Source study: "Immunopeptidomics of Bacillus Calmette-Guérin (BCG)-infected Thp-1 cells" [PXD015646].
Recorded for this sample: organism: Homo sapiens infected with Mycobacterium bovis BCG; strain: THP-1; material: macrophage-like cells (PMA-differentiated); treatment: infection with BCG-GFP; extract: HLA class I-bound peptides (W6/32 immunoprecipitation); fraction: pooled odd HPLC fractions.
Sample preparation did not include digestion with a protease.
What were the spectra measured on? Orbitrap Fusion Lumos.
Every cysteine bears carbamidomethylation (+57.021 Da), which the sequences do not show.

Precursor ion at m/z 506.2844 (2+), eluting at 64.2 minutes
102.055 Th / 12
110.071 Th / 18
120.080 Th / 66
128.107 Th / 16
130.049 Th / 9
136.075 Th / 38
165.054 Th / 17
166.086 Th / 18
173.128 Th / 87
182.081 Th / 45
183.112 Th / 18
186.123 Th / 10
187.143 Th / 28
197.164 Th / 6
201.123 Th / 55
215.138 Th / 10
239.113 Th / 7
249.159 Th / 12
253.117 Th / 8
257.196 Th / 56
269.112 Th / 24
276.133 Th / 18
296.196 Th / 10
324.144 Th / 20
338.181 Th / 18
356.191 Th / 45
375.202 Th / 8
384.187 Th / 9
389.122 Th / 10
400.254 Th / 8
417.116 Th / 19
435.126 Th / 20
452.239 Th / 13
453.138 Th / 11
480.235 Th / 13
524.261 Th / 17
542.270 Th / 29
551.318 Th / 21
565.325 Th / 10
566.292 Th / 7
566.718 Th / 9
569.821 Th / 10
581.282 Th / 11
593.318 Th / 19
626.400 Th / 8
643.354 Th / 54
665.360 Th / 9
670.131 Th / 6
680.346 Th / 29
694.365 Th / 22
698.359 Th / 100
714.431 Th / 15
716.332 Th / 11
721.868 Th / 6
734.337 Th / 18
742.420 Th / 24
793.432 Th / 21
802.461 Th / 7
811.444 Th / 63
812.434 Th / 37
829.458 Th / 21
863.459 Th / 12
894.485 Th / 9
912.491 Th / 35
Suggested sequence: VTIGVWHTV (prob. 99%)
PTMs: none; Elemental formula: C48H74N12O12; Precursor error: -0.7 ppm; Share of listed intensity explained: 40%; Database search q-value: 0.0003; Source protein: Lysophosphatidylserine lipase ABHD12 (ABHD12, Q8N2K0); Position in protein: 136-144; Observed mass: 1010.554 Da; Stretches of unproven order: G4-V5
Identified fragments: H immonium at 110.071, a2 at 173.128, b2-H2O at 183.112, b2 at 201.123, b3-H2O at 296.196, y3-H2O at 338.181, y3 at 356.191, int(GVWH) at 480.235, y4-H2O at 524.261, y4 at 542.270, y6-H2O at 680.346, y6 at 698.359, b7 at 793.432, y7 at 811.444, b8 at 894.485, y8 at 912.491